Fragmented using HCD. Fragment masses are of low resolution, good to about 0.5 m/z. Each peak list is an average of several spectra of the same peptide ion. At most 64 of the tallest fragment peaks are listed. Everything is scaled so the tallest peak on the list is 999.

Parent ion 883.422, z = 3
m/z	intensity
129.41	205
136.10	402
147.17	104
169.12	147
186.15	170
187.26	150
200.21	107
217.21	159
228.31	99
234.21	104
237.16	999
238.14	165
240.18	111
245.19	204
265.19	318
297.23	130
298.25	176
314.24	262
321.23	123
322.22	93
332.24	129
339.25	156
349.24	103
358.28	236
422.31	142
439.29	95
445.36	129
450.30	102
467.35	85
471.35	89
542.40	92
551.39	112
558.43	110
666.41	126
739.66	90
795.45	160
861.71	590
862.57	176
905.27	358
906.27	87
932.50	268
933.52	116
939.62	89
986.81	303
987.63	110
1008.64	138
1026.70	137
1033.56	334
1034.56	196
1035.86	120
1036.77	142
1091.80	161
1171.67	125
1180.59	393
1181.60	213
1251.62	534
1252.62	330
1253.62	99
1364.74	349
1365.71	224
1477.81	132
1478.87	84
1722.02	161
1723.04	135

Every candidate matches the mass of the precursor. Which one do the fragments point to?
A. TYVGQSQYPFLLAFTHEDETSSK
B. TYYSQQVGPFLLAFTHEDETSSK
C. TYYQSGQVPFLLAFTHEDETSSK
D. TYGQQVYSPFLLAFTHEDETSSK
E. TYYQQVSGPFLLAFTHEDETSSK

D (TYGQQVYSPFLLAFTHEDETSSK). Counting the matched b and y ions gives 18 for A, 19 for B, 18 for C, 23 for D and 19 for E.

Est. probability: 99%
Matched peaks:
ion	m/z
y1	147.17
y2	234.21
y3	321.23
y4	422.31
y5	551.39
y6	666.41
y7	795.45
y8	932.50
y9	1033.56
y10	1180.59
y12	1364.74
y13	1477.81
y13^2+	739.66
y14^3+	542.40
y15	1722.02
y15^2+	861.71
y16^2+	905.27
y17^2+	986.81
b2	265.19
b4	450.30
b6^2+	339.25
b10	1171.67
y2-NH3	217.21
a2	237.16
y11 or b22^2+	1251.62
imm(Y)	136.10
y8 13C	933.52
y9 13C	1034.56
y10 13C	1181.60
y12 13C	1365.71
y13 13C	1478.87
y15 13C	1723.04